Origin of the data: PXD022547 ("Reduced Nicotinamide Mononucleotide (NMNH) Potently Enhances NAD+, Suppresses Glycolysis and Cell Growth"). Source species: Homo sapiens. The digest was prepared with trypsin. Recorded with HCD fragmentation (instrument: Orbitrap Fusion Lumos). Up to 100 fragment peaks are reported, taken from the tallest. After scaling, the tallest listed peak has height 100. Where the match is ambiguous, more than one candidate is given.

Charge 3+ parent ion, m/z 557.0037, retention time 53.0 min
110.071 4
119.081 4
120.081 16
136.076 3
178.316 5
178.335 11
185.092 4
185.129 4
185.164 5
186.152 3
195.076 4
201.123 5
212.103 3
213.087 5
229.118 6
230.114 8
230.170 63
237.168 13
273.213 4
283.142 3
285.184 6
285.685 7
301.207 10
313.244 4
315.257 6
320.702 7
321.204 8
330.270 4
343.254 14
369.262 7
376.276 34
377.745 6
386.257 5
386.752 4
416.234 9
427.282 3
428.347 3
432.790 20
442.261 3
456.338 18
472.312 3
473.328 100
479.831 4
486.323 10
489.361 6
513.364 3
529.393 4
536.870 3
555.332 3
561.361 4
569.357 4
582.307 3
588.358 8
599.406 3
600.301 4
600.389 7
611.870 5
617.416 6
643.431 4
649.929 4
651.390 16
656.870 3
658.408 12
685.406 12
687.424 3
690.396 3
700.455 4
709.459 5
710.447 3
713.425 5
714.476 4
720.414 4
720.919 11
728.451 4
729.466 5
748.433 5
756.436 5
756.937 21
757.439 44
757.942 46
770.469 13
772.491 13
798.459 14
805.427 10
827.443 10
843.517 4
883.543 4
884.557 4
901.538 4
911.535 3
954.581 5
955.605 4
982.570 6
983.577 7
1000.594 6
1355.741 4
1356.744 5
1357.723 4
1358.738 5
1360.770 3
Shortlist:
  RIVPGQFLAVDPK[TMT6plex], probability 99%
Modified residues: a TMT 6/10/11-plex tag on K13; Elemental formula: C75[13C]4H130N19[15N]O19; Calculated monoisotopic mass: 1667.9926 Da; Precursor mass error: -2.0 ppm; Cleavages seen: 8 of 12; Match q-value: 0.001; Species: Homo sapiens; Precursor neutral mass: 1667.989 Da; Order not fixed by the main ion series: R1-V3, P4-Q6
Labelled peaks:
* 376.28 = y1
* 473.33 = y2
* 237.17 = y2 2+
* 588.36 = y3
* 687.42 = y4
* 369.26 = b3
* 651.39 = b6
* 798.46 = b7
* 911.54 = b8
* 982.57 = b9
* 1000.59 = y7-H2O
* 748.43 = y12-NH3 2+
* 770.47 = a7
* 283.14 = internal-PGQ
* 120.08 = Imm-F
* 230.17 = cleaved tag
* 983.58 = b9 iso1